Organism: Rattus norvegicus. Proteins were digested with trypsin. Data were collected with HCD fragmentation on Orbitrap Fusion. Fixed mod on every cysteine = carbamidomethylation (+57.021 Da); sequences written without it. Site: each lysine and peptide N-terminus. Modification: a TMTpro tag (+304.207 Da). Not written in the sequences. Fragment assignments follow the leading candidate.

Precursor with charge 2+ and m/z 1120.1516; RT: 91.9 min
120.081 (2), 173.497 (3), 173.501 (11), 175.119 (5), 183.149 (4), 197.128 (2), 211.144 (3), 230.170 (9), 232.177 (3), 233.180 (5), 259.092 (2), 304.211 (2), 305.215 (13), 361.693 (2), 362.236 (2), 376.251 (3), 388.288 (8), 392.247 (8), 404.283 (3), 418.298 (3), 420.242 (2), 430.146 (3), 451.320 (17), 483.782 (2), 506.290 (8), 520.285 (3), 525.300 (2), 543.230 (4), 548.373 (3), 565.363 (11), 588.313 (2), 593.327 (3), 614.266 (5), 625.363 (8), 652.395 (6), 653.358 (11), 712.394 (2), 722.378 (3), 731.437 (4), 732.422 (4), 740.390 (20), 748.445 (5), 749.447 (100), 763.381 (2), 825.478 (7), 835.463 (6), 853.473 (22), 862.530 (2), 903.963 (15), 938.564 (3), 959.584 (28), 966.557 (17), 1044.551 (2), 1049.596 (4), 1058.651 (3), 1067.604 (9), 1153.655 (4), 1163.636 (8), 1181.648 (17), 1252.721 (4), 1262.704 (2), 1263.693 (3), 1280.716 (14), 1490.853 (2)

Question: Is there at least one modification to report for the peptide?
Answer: No reportable modification.

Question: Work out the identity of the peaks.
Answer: imm. F at 120.081, int PI-CO at 183.149, int VP at 197.128, int PI at 211.144, tag ion at 305.215, b1 at 392.247, y1 at 451.320, b2 at 506.290, y2 at 565.363, a3 at 625.363, y3 at 652.395, b3 at 653.358, a4 at 712.394, b4-H2O at 722.378, y4-H2O at 731.437, y4-NH3 at 732.422, b4 at 740.390, y4 at 749.447, a5 at 825.478, b5-H2O at 835.463, b5 at 853.473, y5 at 862.530, a6 at 938.564, y6 at 959.584, b6 at 966.557, b7-H2O at 1049.596, y7 at 1058.651, b7 at 1067.604, a8 at 1153.655, b8-H2O at 1163.636, b8 at 1181.648, a9 at 1252.721, b9-H2O at 1262.704, b9-NH3 at 1263.693, b9 at 1280.716, b11 at 1490.853

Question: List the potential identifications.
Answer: SNFSLLTNVPIPSNK
Assignment confidence: 99%

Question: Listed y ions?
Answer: y1, y2, y3, y4, y5, y6 and y7.

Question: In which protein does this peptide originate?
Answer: 3',5'-cyclic-AMP phosphodiesterase 4A (Pde4a, P54748), residues 188 to 202.

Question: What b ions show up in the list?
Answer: b1, b2, b3, b4, b5, b6, b7, b8, b9 and b11.